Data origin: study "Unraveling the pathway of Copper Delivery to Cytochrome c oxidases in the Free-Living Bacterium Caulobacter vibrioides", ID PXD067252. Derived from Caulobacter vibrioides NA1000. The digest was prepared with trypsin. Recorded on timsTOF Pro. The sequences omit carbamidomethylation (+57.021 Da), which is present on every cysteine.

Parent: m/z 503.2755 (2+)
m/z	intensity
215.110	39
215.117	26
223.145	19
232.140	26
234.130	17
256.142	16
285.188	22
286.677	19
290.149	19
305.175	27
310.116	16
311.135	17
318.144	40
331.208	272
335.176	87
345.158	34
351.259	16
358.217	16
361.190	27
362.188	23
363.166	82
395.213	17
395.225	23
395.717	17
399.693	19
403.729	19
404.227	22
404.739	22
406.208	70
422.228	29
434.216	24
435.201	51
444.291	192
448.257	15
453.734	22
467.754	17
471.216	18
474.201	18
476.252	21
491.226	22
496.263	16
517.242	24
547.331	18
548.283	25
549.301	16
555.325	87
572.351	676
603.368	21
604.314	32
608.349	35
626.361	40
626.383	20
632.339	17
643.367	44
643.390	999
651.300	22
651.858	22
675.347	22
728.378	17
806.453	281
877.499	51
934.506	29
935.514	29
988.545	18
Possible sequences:
1) AGAYAQLVGR - 99%
Modified residues: none
Molecular formula: C44H72N14O13
Calculated mass: 1004.5403 Da
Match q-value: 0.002
From protein: Large ribosomal subunit protein uL2 (rplB, B8H4D7)
Protein positions: 158-167
Species: Caulobacter vibrioides
Cleavage: one end was not made by the enzyme
Peak annotations:
y2	232.140
y3	331.208
y4	444.291
y5	572.351
y5^2+	286.677
y6	643.390
y7	806.453
y7^2+	403.729
y8	877.499
y9	934.506
y9^2+	467.754
b4	363.166
b7	675.347
y2-17	215.117
y5-17	555.325
y6-17	626.361
y7-17^2+	395.213
b4-18	345.158
internal-YAQL	476.252
y7-17^2+ isotope	395.717
y9 isotope	935.514